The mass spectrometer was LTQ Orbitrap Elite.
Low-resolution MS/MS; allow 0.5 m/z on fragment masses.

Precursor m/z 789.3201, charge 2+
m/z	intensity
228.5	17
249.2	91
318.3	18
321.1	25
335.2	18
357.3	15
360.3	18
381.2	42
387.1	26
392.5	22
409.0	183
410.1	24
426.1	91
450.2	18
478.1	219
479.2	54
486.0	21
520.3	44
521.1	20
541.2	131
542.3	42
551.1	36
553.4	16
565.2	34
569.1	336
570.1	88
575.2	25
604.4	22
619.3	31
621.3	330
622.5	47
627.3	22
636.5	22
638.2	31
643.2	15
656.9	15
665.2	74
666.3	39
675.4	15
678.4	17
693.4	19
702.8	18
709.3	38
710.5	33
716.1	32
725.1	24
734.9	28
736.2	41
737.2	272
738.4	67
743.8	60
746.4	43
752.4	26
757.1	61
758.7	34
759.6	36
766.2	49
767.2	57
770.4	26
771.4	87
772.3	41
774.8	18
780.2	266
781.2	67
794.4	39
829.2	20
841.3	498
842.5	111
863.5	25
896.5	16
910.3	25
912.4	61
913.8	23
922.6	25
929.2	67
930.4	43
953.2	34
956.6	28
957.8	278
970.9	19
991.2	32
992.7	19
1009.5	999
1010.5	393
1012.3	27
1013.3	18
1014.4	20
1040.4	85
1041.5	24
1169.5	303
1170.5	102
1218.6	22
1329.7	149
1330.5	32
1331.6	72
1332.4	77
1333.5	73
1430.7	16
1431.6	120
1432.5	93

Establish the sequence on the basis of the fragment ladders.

Neutral mass 1576.626 Da (precursor m/z 789.3201, 2+).

From a start of water plus a proton (19.018), the y ions read from the C-terminal end:
y ion 360.3: +341.3 = a gap, left open
y ion 520.3: +160.0 = C(+57.02)
y ion 621.3: +101.0 = T
y ion 841.3: +220.0 = perhaps G + Y (order unknown)
y ion 912.4: +71.1 = A
y ion 1009.5: +97.1 = P
y ion 1169.5: +160.0 = C(+57.02)
y ion 1329.7: +160.2 = C(+57.02)
Difference between MH+ and the last y ion: 247.9 = perhaps F + T, or M(+15.99) + T (order unknown)

Starting from a proton (1.007), the b series reads from the N-terminus:
b2 249.2: +248.2 = perhaps F + T, or M(+15.99) + T (order unknown)
b3 409.0: +159.8 = C(+57.02)
b4 569.1: +160.1 = C(+57.02)
b6 737.2: +168.1 = perhaps A + P (order unknown)
b7 794.4: +57.2 = G
b ion 1332.4: +538.0 = a gap, left open
b ion 1431.6: +99.2 = V
What is left from the last b ion to MH+ less water: 128.0 = K/Q

Across the two ladders, b 794.4 to the complement of y 621.3: 162.9 = Y
Across the two ladders, b 1332.4 to the complement of y 360.3: 114.1 = N

From these steps alone: [248.2 Da]C(+57.02)C(+57.02)PAGYTC(+57.02)NV(K/Q).

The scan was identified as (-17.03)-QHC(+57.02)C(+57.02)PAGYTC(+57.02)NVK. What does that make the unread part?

248.2 = (-17.03)-QH (calculated 248.091)
Whole peptide: calculated 1576.622 Da, measured 1576.626.

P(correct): 0.99
Peak assignments:
360.3 y_3
520.3 y_4
621.3 y_5
841.3 y_7
912.4 y_8
1009.5 y_9
1169.5 y_10
1329.7 y_11
249.2 b_2
409.0 b_3
569.1 b_4
737.2 b_6
794.4 b_7
1332.4 b_11
1431.6 b_12
551.1 b_4-H2O
1040.4 b_9-H2O
381.2 a_3
541.2 a_4
638.2 a_5
780.2 precursor-H2O++
410.1 b_3 M+1
521.1 y_4 M+1
570.1 b_4 M+1
842.5 y_7 M+1
1010.5 y_9 M+1
1041.5 b_9-H2O M+1
1170.5 y_10 M+1
1330.5 y_11 M+1
1333.5 b_11 M+1
1432.5 b_12 M+1